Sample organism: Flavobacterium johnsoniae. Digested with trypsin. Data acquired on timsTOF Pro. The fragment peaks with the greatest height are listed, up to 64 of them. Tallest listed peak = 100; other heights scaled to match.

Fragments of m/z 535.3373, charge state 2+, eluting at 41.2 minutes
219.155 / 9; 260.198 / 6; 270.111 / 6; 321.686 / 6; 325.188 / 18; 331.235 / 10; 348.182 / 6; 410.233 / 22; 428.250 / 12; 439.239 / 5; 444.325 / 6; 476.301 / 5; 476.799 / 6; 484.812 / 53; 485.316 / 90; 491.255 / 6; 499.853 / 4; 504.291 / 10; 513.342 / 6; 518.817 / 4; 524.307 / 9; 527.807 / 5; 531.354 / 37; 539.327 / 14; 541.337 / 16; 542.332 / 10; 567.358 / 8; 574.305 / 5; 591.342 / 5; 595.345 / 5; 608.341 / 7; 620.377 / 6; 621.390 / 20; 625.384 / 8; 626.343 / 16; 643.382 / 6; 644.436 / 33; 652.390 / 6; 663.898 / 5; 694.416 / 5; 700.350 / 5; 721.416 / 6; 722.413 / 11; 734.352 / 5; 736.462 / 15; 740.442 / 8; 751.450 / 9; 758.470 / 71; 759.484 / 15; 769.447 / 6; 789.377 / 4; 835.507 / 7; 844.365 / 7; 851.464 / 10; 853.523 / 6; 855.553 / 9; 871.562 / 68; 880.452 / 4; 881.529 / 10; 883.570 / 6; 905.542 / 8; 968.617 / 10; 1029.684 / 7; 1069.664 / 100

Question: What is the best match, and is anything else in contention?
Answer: TPLNLSLIAK 0.99

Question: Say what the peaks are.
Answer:
  1069.66 p
  758.47 y7
  871.56 y8
  484.81 y9^2
  531.35 y5
  644.44 y6
  325.19 internal-PLN
  626.34 b6
  539.33 b5
  428.25 internal-LNLS
  722.41 b7-NH3
  331.24 y3
  968.62 y9
  905.54 b9-H2O
  835.51 b8-NH3
  608.34 b6-H2O
  444.33 y4
  721.42 b7-H2O
  513.34 y5-H2O
  476.30 y9-NH3^2

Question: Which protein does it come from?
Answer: ATP-dependent DNA helicase RecQ (SAMN05444388_103119, A0A1M5KKP0), residues 456 to 465.

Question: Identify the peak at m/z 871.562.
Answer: The peak at m/z 871.562 is assigned to y8, which represents the last 8 residues (LNLSLIAK), charge 1+.